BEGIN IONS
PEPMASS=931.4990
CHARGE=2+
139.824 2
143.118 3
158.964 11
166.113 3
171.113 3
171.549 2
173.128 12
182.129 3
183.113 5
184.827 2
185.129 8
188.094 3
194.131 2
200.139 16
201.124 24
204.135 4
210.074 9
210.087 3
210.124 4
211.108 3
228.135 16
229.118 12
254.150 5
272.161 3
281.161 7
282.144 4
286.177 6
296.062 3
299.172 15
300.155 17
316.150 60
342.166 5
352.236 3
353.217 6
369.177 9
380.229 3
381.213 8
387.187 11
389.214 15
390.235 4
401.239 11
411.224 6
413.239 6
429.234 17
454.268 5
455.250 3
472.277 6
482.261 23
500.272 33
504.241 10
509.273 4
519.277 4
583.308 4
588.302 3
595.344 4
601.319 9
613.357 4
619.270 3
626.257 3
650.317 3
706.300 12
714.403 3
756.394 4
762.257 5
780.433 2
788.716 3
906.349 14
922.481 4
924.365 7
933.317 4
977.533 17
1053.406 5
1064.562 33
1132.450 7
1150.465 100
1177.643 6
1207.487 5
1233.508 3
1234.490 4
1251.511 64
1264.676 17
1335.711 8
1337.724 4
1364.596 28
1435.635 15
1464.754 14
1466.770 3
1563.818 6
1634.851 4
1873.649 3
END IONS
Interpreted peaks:
204.135  y2
390.235  y4
519.277  y5
977.533  y9
1064.562  y10
1177.643  y11
1264.676  y12
1335.711  y13
1464.754  y14
1563.818  y15
1634.851  y16
228.135  b2
299.172  b3
286.177  y3-17
210.124  b2-18
211.108  b2-17
281.161  b3-18
282.144  b3-17
380.229  b4-18
381.213  b4-17
509.273  b5-18
780.433  b8-18
200.139  a2
922.481  prec-18^2
254.150  int(ASI-18)
272.161  int(ASI)
300.155  int(AVE)
316.150  int(ESV)
387.187  int(VEAS)
429.234  int(IESV)
588.302  int(PTFIE)
Hits: {"QVAVEASISPTFIESVGK": "confident, 99%"}
Monoisotopic mass: 1860.9833 Da; Backbone bonds with an ion: 11 of 17; Organism: Nitrososphaera viennensis

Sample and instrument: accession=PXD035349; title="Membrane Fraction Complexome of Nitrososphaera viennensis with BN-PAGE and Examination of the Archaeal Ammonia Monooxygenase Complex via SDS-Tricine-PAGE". The sample was prepared from Nitrososphaera viennensis EN76. Experimental condition: strain: EN76; material: membrane fraction; medium: freshwater medium with ammonium chloride and pyruvate; setting: continuous bioreactor culture; extract: n-dodecyl-beta-D-maltoside solubilised membrane proteins, gel bands. For digestion, trypsin was used. The peptides were measured on Q Exactive HF. Fragment m/z values are singly charged equivalents where a charge could be assigned, and as recorded otherwise.